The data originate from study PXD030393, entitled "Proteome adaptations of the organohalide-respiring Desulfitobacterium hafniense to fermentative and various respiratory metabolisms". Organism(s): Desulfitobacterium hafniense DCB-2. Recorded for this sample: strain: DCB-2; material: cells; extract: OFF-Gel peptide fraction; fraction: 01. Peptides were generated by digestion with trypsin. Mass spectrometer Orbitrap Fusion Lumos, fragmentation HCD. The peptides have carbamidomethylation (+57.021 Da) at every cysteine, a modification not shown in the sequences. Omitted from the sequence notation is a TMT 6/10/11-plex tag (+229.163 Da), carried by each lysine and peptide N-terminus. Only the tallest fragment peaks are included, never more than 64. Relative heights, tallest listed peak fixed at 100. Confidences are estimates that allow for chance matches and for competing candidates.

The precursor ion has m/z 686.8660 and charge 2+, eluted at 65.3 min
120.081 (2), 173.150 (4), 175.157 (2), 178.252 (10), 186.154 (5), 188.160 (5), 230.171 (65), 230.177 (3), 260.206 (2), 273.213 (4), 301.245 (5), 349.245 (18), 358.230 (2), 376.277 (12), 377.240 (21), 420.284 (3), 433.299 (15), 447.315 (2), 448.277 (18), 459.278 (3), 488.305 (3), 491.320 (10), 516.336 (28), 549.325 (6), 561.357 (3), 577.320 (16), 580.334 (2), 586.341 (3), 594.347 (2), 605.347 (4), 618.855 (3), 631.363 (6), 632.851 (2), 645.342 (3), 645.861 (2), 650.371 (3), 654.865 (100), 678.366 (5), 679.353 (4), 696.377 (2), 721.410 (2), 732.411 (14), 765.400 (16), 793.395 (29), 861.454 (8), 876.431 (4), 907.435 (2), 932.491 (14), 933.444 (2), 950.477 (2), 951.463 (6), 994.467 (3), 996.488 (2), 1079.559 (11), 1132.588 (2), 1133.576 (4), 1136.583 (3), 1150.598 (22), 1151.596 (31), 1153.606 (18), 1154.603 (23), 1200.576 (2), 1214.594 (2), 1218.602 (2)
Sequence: FAETDM(ox)GK (prob. 0.99)
Modifications: oxidation on M6; Elemental formula: C54[13C]8H99N11[15N]2O19S; Calculated mass: 1371.7110 Da; Matched intensity: 65%; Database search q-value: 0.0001; Taxon: Desulfitobacterium hafniense; Precursor neutral mass: 1371.717 Da; Stretches of unproven order: none
Fragment ions: precursor-CH4SO++ at 654.87, tag ion at 230.17, b5 at 793.40, y3-CH4SO at 516.34, b1 at 377.24, a1 at 349.25, b2 at 448.28, b3 at 577.32, a5 at 765.40, y2 at 433.30, y7-CH4SO at 932.49, y5-CH4SO at 732.41, y1 at 376.28, y6-CH4SO at 861.45, y4-CH4SO at 631.36, a3 at 549.33, b4 at 678.37, b6-CH4SO at 876.43, a2 at 420.28, a4 at 650.37, y3 at 580.33, y7 at 996.49, imm F at 120.08, y6-H2O at 907.44